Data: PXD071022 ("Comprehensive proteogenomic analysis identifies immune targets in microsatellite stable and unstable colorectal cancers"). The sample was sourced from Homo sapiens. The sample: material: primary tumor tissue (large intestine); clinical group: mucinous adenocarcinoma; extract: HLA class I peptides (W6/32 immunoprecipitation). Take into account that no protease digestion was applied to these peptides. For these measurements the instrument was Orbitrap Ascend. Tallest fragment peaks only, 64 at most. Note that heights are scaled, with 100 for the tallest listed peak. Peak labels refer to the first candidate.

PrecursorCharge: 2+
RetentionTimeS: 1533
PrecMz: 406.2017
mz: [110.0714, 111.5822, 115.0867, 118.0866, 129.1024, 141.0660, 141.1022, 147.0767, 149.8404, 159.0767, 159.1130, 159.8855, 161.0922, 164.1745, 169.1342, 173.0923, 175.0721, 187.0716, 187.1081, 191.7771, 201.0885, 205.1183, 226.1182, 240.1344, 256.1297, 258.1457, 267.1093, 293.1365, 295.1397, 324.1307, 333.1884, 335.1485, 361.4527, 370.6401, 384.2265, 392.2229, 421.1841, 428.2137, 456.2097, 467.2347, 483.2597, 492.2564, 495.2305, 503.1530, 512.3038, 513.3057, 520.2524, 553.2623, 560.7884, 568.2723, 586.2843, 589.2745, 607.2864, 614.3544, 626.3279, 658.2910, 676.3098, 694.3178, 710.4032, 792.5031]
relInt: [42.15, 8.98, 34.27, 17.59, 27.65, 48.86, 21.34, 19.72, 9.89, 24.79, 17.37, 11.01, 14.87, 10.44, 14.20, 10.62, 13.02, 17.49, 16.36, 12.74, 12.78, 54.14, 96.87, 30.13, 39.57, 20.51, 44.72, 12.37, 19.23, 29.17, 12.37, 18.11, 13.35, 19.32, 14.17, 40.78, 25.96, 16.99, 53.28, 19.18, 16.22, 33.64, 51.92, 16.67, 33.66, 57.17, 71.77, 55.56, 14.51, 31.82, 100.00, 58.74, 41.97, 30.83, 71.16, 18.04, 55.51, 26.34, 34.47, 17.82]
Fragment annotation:
- 118.09: y1 +V
- 205.12: y2 +S
- 267.11: b2 +HE
- 324.13: b3 +G
- 421.18: b4 +P
- 520.25: b5 +V
- 607.29: b6 +S
- 694.32: b7 +S
- 187.11: y2-H2O
- 589.27: b6-H2O
- 295.14: b6-H2O++
- 676.31: b7-H2O
- 492.26: a5
- 110.07: immonium H
Sequence: HEGPVSSV
Confidence: 99%
Formula: C34H54N10O13
Mass error: +2.0 ppm
Share of listed intensity explained: 29%
Bonds covered: 6 of 7
From protein: WD repeat-containing protein 90 (WDR90, Q96KV7)
Protein positions: 657-664
Species: Homo sapiens
Order taken from the database: H1-E2